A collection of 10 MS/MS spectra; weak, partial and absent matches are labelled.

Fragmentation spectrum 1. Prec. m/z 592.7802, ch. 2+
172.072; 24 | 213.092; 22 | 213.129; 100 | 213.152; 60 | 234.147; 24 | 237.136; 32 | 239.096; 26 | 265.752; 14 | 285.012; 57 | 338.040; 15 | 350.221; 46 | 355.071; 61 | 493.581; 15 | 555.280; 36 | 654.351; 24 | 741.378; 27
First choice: GNSGQSVYSASK (90%)
PTMs: none
Calculated mass: 1183.5469 Da
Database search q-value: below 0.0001
Neutral mass: 1183.546 Da
Peaks accounted for:
172.072; 24 "b2" | 213.092; 22 "unknown" | 213.129; 100 "unknown" | 213.152; 60 "unknown" | 234.147; 24 "y2" | 237.136; 32 "unknown" | 239.096; 26 "unknown" | 265.752; 14 "unknown" | 285.012; 57 "unknown" | 338.040; 15 "unknown" | 350.221; 46 "unknown" | 355.071; 61 "unknown" | 493.581; 15 "unknown" | 555.280; 36 "y5" | 654.351; 24 "y6" | 741.378; 27 "y7"

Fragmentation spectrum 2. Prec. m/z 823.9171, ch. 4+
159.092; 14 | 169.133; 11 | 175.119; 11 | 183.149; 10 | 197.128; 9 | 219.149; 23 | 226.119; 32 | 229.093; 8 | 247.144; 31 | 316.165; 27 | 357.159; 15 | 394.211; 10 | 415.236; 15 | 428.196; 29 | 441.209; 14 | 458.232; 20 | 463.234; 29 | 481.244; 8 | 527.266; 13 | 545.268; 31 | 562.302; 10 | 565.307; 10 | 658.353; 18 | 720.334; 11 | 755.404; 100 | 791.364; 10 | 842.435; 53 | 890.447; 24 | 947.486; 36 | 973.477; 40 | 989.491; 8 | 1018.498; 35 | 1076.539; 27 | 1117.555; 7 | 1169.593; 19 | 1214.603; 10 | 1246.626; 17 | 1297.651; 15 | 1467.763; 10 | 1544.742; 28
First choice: FVFSVPQMAVPEGDLHAAVGAPVMSPLSPGER (90%)
PTMs: none
Calculated mass: 3291.6420 Da
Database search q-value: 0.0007
Neutral mass: 3291.639 Da
Peaks accounted for:
159.092; 14 "unknown" | 169.133; 11 "int VP-28" | 175.119; 11 "y1" | 183.149; 10 "unknown" | 197.128; 9 "int VP" | 219.149; 23 "a2" | 226.119; 32 "int PQ" | 229.093; 8 "unknown" | 247.144; 31 "b2" | 316.165; 27 "unknown" | 357.159; 15 "int PQM" | 394.211; 10 "b3" | 415.236; 15 "unknown" | 428.196; 29 "int PQMA" | 441.209; 14 "y4-17" | 458.232; 20 "y4" | 463.234; 29 "b4-18" | 481.244; 8 "b4" | 527.266; 13 "int PQMAV" | 545.268; 31 "y5" | 562.302; 10 "b5-18" | 565.307; 10 "unknown" | 658.353; 18 "y6" | 720.334; 11 "unknown" | 755.404; 100 "y7" | 791.364; 10 "unknown" | 842.435; 53 "y8" | 890.447; 24 "unknown" | 947.486; 36 "unknown" | 973.477; 40 "y9" | 989.491; 8 "b9-18" | 1018.498; 35 "b20-17^2" | 1076.539; 27 "unknown" | 1117.555; 7 "unknown" | 1169.593; 19 "y11" | 1214.603; 10 "unknown" | 1246.626; 17 "unknown" | 1297.651; 15 "y13" | 1467.763; 10 "y15" | 1544.742; 28 "unknown"

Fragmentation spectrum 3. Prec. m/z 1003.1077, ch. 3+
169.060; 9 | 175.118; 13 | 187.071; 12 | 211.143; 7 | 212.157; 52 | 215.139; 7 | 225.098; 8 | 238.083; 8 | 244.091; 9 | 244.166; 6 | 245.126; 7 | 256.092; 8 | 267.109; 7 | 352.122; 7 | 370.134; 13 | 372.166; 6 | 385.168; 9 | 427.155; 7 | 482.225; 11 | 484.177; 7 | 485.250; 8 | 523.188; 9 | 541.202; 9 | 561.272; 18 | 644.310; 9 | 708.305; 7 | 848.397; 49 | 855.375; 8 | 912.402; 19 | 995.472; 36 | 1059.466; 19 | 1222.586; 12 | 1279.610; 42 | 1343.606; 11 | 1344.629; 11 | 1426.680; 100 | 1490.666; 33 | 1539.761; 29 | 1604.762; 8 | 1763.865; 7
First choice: EGSGGGGGMDDIFSHIFGGGLFGFM(ox)GNQSR (90%)
PTMs: oxidation on M25
Calculated mass: 3006.3025 Da
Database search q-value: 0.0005
Neutral mass: 3006.301 Da
Peaks accounted for:
169.060; 9 "b2-18" | 175.118; 13 "y1" | 187.071; 12 "b2" | 211.143; 7 "unknown" | 212.157; 52 "unknown" | 215.139; 7 "unknown" | 225.098; 8 "unknown" | 238.083; 8 "unknown" | 244.091; 9 "unknown" | 244.166; 6 "unknown" | 245.126; 7 "y2-17" | 256.092; 8 "b3-18" | 267.109; 7 "unknown" | 352.122; 7 "unknown" | 370.134; 13 "b5-18" | 372.166; 6 "int FSH" | 385.168; 9 "unknown" | 427.155; 7 "b6-18" | 482.225; 11 "unknown" | 484.177; 7 "b7-18" | 485.250; 8 "int IFSH" | 523.188; 9 "unknown" | 541.202; 9 "b8-18" | 561.272; 18 "y5" | 644.310; 9 "y6-64" | 708.305; 7 "y6" | 848.397; 49 "y8-64" | 855.375; 8 "y7" | 912.402; 19 "y8" | 995.472; 36 "y9-64" | 1059.466; 19 "y9" | 1222.586; 12 "y12-64" | 1279.610; 42 "y13-64" | 1343.606; 11 "y13" | 1344.629; 11 "unknown" | 1426.680; 100 "y14-64" | 1490.666; 33 "unknown" | 1539.761; 29 "y15-64" | 1604.762; 8 "unknown" | 1763.865; 7 "y17-64"

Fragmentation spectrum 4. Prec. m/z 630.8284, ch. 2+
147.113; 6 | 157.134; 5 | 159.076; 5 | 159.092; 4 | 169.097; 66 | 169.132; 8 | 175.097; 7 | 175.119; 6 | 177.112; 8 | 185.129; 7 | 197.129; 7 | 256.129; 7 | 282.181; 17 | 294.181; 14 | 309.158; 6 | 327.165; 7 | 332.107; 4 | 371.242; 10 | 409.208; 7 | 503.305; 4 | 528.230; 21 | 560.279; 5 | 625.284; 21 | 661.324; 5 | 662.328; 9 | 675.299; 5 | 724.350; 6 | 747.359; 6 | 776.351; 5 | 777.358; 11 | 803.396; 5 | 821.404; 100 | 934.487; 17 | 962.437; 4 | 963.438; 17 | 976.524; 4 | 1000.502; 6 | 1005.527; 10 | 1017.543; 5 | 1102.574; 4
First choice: SAPALPVSEDFK (99%)
PTMs: none
Calculated mass: 1259.6398 Da
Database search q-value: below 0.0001
Neutral mass: 1259.642 Da
Peaks accounted for:
147.113; 6 "y1" | 157.134; 5 "int AL-28" | 159.076; 5 "b2" | 159.092; 4 "unknown" | 169.097; 66 "int AP" | 169.132; 8 "int PV-28" | 175.097; 7 "unknown" | 175.119; 6 "unknown" | 177.112; 8 "unknown" | 185.129; 7 "int AL" | 197.129; 7 "int PV" | 256.129; 7 "b3" | 282.181; 17 "int PAL" | 294.181; 14 "y2" | 309.158; 6 "b4-18" | 327.165; 7 "b4" | 332.107; 4 "int SED" | 371.242; 10 "unknown" | 409.208; 7 "y3" | 503.305; 4 "unknown" | 528.230; 21 "int PVSED" | 560.279; 5 "unknown" | 625.284; 21 "y5" | 661.324; 5 "unknown" | 662.328; 9 "unknown" | 675.299; 5 "int PVSEDF" | 724.350; 6 "y6" | 747.359; 6 "unknown" | 776.351; 5 "unknown" | 777.358; 11 "unknown" | 803.396; 5 "y7-18" | 821.404; 100 "y7" | 934.487; 17 "y8" | 962.437; 4 "unknown" | 963.438; 17 "unknown" | 976.524; 4 "unknown" | 1000.502; 6 "unknown" | 1005.527; 10 "y9" | 1017.543; 5 "unknown" | 1102.574; 4 "y10"

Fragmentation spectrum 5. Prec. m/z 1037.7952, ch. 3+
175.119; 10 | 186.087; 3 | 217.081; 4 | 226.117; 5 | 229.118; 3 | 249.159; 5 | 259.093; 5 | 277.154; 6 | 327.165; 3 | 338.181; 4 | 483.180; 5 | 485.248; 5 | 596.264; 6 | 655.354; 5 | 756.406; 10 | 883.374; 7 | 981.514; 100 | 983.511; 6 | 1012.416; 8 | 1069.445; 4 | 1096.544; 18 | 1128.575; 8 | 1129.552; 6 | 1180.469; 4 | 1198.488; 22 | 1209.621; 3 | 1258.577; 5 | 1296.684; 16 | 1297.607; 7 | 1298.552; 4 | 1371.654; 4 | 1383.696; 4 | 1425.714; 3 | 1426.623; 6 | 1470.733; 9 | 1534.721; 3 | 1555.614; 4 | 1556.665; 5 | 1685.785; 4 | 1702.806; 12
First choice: HSEELGTEEGEVEEMDTLDPQTGLFYR (99%)
PTMs: none
Calculated mass: 3110.3663 Da
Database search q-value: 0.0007
Neutral mass: 3110.364 Da
Peaks accounted for:
175.119; 10 "y1" | 186.087; 3 "unknown" | 217.081; 4 "int SE" | 226.117; 5 "int PQ" | 229.118; 3 "int EV" | 249.159; 5 "unknown" | 259.093; 5 "int EE" | 277.154; 6 "unknown" | 327.165; 3 "int PQT" | 338.181; 4 "y2" | 483.180; 5 "b4" | 485.248; 5 "y3" | 596.264; 6 "b5" | 655.354; 5 "y5" | 756.406; 10 "y6" | 883.374; 7 "b8" | 981.514; 100 "y8" | 983.511; 6 "unknown" | 1012.416; 8 "b9" | 1069.445; 4 "b10" | 1096.544; 18 "y9" | 1128.575; 8 "unknown" | 1129.552; 6 "unknown" | 1180.469; 4 "b11-18" | 1198.488; 22 "b11" | 1209.621; 3 "y10" | 1258.577; 5 "y22^2" | 1296.684; 16 "unknown" | 1297.607; 7 "unknown" | 1298.552; 4 "unknown" | 1371.654; 4 "unknown" | 1383.696; 4 "unknown" | 1425.714; 3 "y12" | 1426.623; 6 "b13" | 1470.733; 9 "unknown" | 1534.721; 3 "unknown" | 1555.614; 4 "b14" | 1556.665; 5 "unknown" | 1685.785; 4 "y14" | 1702.806; 12 "unknown"

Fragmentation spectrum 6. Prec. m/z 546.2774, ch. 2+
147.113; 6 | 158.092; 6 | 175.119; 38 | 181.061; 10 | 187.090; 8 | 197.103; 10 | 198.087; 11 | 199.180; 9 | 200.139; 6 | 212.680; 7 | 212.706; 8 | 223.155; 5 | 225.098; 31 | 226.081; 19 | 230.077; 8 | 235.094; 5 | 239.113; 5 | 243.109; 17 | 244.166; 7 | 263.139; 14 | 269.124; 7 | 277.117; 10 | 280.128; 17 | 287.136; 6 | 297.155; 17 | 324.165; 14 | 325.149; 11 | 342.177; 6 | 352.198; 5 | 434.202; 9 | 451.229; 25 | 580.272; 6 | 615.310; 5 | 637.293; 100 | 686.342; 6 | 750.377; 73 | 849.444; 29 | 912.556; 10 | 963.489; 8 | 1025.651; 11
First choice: QNVLGEFER (99%)
PTMs: none
Calculated mass: 1090.5407 Da
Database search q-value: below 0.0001
Neutral mass: 1090.540 Da
Peaks accounted for:
147.113; 6 "unknown" | 158.092; 6 "y1-17" | 175.119; 38 "y1" | 181.061; 10 "unknown" | 187.090; 8 "unknown" | 197.103; 10 "unknown" | 198.087; 11 "unknown" | 199.180; 9 "unknown" | 200.139; 6 "unknown" | 212.680; 7 "unknown" | 212.706; 8 "unknown" | 223.155; 5 "unknown" | 225.098; 31 "b2-18" | 226.081; 19 "b2-17" | 230.077; 8 "unknown" | 235.094; 5 "unknown" | 239.113; 5 "unknown" | 243.109; 17 "b2" | 244.166; 7 "unknown" | 263.139; 14 "unknown" | 269.124; 7 "unknown" | 277.117; 10 "int EF" | 280.128; 17 "unknown" | 287.136; 6 "y2-17" | 297.155; 17 "unknown" | 324.165; 14 "b3-18" | 325.149; 11 "b3-17" | 342.177; 6 "b3" | 352.198; 5 "unknown" | 434.202; 9 "y3-17" | 451.229; 25 "y3" | 580.272; 6 "y4" | 615.310; 5 "unknown" | 637.293; 100 "y5" | 686.342; 6 "unknown" | 750.377; 73 "y6" | 849.444; 29 "y7" | 912.556; 10 "unknown" | 963.489; 8 "y8" | 1025.651; 11 "unknown"

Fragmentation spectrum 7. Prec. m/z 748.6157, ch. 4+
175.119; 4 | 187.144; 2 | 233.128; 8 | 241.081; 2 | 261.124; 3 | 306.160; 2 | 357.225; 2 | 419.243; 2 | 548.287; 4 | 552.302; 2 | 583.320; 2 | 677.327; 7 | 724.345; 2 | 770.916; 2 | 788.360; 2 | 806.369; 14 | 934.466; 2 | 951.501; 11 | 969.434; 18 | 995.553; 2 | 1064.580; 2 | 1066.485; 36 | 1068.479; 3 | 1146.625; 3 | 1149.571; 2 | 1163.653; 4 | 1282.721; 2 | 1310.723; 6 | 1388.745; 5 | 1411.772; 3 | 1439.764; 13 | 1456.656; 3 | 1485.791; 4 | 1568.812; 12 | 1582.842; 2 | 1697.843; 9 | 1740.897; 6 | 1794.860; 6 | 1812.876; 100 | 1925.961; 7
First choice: LSRPERPDLVFEEEDLPYEEEIMR (99%)
PTMs: none
Calculated mass: 2990.4332 Da
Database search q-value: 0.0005
Neutral mass: 2990.434 Da
Peaks accounted for:
175.119; 4 "y1" | 187.144; 2 "unknown" | 233.128; 8 "int PY-28" | 241.081; 2 "unknown" | 261.124; 3 "int PY" | 306.160; 2 "y2" | 357.225; 2 "b3" | 419.243; 2 "y3" | 548.287; 4 "y4" | 552.302; 2 "unknown" | 583.320; 2 "b5" | 677.327; 7 "y5" | 724.345; 2 "unknown" | 770.916; 2 "unknown" | 788.360; 2 "y6-18" | 806.369; 14 "y6" | 934.466; 2 "b8-17" | 951.501; 11 "b8" | 969.434; 18 "y7" | 995.553; 2 "unknown" | 1064.580; 2 "b9" | 1066.485; 36 "y8" | 1068.479; 3 "unknown" | 1146.625; 3 "b10-17" | 1149.571; 2 "unknown" | 1163.653; 4 "b10" | 1282.721; 2 "a11" | 1310.723; 6 "b11" | 1388.745; 5 "unknown" | 1411.772; 3 "a12" | 1439.764; 13 "b12" | 1456.656; 3 "unknown" | 1485.791; 4 "unknown" | 1568.812; 12 "b13" | 1582.842; 2 "unknown" | 1697.843; 9 "b14" | 1740.897; 6 "unknown" | 1794.860; 6 "b15-18" | 1812.876; 100 "b15" | 1925.961; 7 "b16"

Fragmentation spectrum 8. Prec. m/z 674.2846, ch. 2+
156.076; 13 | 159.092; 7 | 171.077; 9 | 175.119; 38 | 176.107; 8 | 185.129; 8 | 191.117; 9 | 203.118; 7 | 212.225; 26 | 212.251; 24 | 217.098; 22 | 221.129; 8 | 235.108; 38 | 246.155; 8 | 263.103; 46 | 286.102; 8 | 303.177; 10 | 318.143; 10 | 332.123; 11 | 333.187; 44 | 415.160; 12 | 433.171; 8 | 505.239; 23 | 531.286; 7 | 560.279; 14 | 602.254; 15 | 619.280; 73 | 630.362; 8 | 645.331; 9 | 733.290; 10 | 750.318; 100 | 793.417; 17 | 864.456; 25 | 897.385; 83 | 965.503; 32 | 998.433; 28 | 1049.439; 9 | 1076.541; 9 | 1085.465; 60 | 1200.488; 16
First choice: FDSTFMNGDSAR (99%)
PTMs: none
Calculated mass: 1346.5561 Da
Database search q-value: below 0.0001
Neutral mass: 1346.555 Da
Peaks accounted for:
156.076; 13 "unknown" | 159.092; 7 "unknown" | 171.077; 9 "unknown" | 175.119; 38 "y1" | 176.107; 8 "unknown" | 185.129; 8 "unknown" | 191.117; 9 "unknown" | 203.118; 7 "unknown" | 212.225; 26 "unknown" | 212.251; 24 "unknown" | 217.098; 22 "unknown" | 221.129; 8 "unknown" | 235.108; 38 "a2" | 246.155; 8 "y2" | 263.103; 46 "b2" | 286.102; 8 "unknown" | 303.177; 10 "unknown" | 318.143; 10 "unknown" | 332.123; 11 "b3-18" | 333.187; 44 "y3" | 415.160; 12 "unknown" | 433.171; 8 "b4-18" | 505.239; 23 "y5" | 531.286; 7 "unknown" | 560.279; 14 "unknown" | 602.254; 15 "y6-17" | 619.280; 73 "y6" | 630.362; 8 "unknown" | 645.331; 9 "unknown" | 733.290; 10 "y7-17" | 750.318; 100 "y7" | 793.417; 17 "unknown" | 864.456; 25 "unknown" | 897.385; 83 "y8" | 965.503; 32 "unknown" | 998.433; 28 "y9" | 1049.439; 9 "unknown" | 1076.541; 9 "unknown" | 1085.465; 60 "y10" | 1200.488; 16 "y11"

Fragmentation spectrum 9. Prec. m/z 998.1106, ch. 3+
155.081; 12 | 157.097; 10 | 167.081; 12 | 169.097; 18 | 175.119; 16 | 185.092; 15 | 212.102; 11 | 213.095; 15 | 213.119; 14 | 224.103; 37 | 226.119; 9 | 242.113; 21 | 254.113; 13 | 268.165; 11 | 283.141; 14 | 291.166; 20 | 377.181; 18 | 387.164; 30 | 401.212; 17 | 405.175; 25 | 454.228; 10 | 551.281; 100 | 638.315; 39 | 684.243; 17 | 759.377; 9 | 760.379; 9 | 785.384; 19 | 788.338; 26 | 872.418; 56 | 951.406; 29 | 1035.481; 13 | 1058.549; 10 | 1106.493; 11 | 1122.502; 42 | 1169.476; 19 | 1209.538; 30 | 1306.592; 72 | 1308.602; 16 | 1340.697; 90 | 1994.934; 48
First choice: SMPAVMM(ox)QNYPGSYLPSSYSFSPYGSK (45%); SMPAVM(ox)MQNYPGSYLPSSYSFSPYGSK (40%)
Neutral mass: 2991.310 Da
Peaks accounted for (top candidate):
155.081; 12 "int PG" | 157.097; 10 "int PS-28" | 167.081; 12 "int PS-18" | 169.097; 18 "int PA" | 175.119; 16 "unknown" | 185.092; 15 "int PS" | 212.102; 11 "unknown" | 213.095; 15 "unknown" | 213.119; 14 "unknown" | 224.103; 37 "int PGS-18" | 226.119; 9 "unknown" | 242.113; 21 "int PGS" | 254.113; 13 "unknown" | 268.165; 11 "int PAV" | 283.141; 14 "unknown" | 291.166; 20 "y3" | 377.181; 18 "unknown" | 387.164; 30 "b4" | 401.212; 17 "unknown" | 405.175; 25 "int YPGS" | 454.228; 10 "y4" | 551.281; 100 "y5" | 638.315; 39 "y6" | 684.243; 17 "unknown" | 759.377; 9 "unknown" | 760.379; 9 "unknown" | 785.384; 19 "y7" | 788.338; 26 "unknown" | 872.418; 56 "y8" | 951.406; 29 "unknown" | 1035.481; 13 "y9" | 1058.549; 10 "unknown" | 1106.493; 11 "y20-17^2" | 1122.502; 42 "y10" | 1169.476; 19 "b10" | 1209.538; 30 "y11" | 1306.592; 72 "y12" | 1308.602; 16 "unknown" | 1340.697; 90 "unknown" | 1994.934; 48 "unknown"

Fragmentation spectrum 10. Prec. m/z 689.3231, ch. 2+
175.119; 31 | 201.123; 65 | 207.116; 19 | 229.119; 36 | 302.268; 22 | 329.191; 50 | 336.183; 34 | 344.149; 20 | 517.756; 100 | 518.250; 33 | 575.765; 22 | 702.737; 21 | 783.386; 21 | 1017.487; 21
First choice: VEDSFEGERPGR (90%)
PTMs: none
Calculated mass: 1376.6321 Da
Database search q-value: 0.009
Neutral mass: 1376.632 Da
Peaks accounted for:
175.119; 31 "y1" | 201.123; 65 "a2" | 207.116; 19 "unknown" | 229.119; 36 "b2" | 302.268; 22 "unknown" | 329.191; 50 "y3" | 336.183; 34 "y6^2" | 344.149; 20 "b3" | 517.756; 100 "y9^2" | 518.250; 33 "unknown" | 575.765; 22 "unknown" | 702.737; 21 "unknown" | 783.386; 21 "y7-17" | 1017.487; 21 "y9-17"

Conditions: This one is from Homo sapiens. The proteins had been digested by trypsin. The mass spectrometer used for acquisition was Q Exactive HF. Where isotope peaks gave a fragment's charge, it was converted to its singly charged m/z.